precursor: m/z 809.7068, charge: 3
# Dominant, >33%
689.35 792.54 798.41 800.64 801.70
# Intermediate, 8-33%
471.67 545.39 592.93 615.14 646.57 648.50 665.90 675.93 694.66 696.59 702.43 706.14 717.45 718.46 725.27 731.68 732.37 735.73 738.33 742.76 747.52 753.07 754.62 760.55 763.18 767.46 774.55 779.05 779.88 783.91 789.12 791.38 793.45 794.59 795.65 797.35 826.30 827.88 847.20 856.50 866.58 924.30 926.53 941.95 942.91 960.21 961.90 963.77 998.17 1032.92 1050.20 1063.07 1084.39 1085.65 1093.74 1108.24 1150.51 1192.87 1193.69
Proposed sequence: WVDYFDPGTQSVEWATPWSR (0.90)
PTMs: none
Calculated mass: 2426.0968 Da
Mass error: +0.7 ppm
Bonds covered: 5 of 19
Residues the ladder does not order: W1-D6, G8-E13, A15-T16, P17-R20
Ions assigned:
- y4, 545.39
- b12-H2O++, 689.35
- y6, 717.45
- y13++, 753.07
- b13++, 763.18
- y14-H2O++, 792.54
- a6, 798.41
- y14++, 801.70
- b6, 826.30
- b16++, 941.95

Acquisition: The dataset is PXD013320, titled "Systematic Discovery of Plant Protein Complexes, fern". Sample origin: Ceratopteris richardii. Sample conditions: run type: fraction series; material: frond extract; extract: native extract, size exclusion chromatography. Digestion protease: trypsin. Analysis was carried out on Orbitrap Fusion. Fragment masses are of low resolution, good to about 0.5 m/z.